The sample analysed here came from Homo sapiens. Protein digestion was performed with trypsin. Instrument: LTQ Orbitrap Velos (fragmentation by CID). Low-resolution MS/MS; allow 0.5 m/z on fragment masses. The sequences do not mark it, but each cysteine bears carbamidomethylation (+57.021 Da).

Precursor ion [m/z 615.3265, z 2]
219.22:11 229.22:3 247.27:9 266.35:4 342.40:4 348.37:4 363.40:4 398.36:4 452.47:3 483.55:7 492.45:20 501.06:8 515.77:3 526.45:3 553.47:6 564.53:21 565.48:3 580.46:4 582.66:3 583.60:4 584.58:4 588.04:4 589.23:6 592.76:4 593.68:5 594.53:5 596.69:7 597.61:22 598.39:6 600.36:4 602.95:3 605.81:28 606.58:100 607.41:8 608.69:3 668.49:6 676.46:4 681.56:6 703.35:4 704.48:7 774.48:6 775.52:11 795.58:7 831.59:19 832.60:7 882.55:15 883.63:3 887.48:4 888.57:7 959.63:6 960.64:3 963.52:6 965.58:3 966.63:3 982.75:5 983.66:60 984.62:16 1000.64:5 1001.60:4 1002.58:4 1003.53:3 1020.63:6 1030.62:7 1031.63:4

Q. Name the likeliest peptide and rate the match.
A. FVTSNTQELGK[Label:13C(6)] (0.99)

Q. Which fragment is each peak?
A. 606.58 precursor-H2O 2+, 983.66 y9, 492.45 y9 2+, 984.62 y9 13C, 882.55 y8, 219.22 a2, 247.27 b2, 795.58 y7, 681.56 y6, 1020.63 b9, 348.37 b3, 398.36 y7 2+, 580.46 y5, 966.63 y9-NH3, 452.47 y4, 883.63 y8 13C, 965.58 y9-H2O, 229.22 b2-H2O